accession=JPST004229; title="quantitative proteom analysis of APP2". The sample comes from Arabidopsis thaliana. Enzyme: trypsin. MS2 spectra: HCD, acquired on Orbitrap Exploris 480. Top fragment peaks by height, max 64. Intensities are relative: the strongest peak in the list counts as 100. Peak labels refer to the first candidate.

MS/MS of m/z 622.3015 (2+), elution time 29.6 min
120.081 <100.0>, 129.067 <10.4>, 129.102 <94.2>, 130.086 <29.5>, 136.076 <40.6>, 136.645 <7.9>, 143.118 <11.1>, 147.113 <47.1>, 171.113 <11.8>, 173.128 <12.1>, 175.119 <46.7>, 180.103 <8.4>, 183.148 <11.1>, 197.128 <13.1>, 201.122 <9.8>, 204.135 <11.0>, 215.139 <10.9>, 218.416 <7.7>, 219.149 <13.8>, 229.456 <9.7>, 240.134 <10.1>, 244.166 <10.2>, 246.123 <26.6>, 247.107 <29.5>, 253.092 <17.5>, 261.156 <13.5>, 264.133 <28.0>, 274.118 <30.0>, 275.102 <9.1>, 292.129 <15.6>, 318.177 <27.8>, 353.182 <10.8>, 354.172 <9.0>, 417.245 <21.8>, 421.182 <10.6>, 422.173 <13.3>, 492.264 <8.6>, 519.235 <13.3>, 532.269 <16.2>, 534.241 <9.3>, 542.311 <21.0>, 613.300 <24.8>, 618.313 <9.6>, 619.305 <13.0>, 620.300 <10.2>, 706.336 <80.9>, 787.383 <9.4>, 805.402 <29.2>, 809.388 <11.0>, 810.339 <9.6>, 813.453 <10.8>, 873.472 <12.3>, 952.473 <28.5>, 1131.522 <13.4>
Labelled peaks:
y1 +K: 147.113
y2 +G: 204.135
y3 +G: 261.156
y4 +G: 318.177
y5 +V: 417.245
y6 +D: 532.269
y7 +S: 619.305
y8 +S: 706.336
y9 +V: 805.402
y10 +F: 952.473
b2 +QY: 292.129
y1-H2O: 129.102
y1-NH3: 130.086
b2-H2O: 274.118
b2-NH3: 275.102
b3-H2O: 421.182
b3-NH3: 422.173
b7-NH3: 810.339
a2: 264.133
precursor-H2O++: 613.300
imm(F): 120.081
imm(Y): 136.076
Best candidate: QYFVSSDVGGGK, probability 0.99
PTMs: none
Formula: C55H82N14O19
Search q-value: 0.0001
Neutral mass: 1242.588 Da
Order not fixed by the main ion series: Q1-Y2